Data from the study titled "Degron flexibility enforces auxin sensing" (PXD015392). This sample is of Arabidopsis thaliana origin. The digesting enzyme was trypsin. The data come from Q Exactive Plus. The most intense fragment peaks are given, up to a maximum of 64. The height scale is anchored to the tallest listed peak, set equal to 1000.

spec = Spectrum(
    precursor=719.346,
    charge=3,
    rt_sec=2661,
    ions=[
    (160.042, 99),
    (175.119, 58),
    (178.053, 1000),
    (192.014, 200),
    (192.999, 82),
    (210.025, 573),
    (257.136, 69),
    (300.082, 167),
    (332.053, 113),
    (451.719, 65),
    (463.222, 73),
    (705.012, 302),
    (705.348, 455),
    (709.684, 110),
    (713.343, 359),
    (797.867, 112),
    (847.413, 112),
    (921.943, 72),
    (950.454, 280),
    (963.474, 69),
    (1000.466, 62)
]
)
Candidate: [Carbamyl]-GRGGGGGGFRGFSSGSAVVSGGSR
Assignment confidence: 40%
Also possible: nothing close
Precursor neutral mass: 2155.016 Da
Interpreted peaks: y1 175.119; y5 463.222; y11 963.474; y21++ 921.943; y22++ 950.454; b2 257.136; b10++ 451.719; b18++ 797.867; b19++ 847.413; prec-H2O+++ 713.343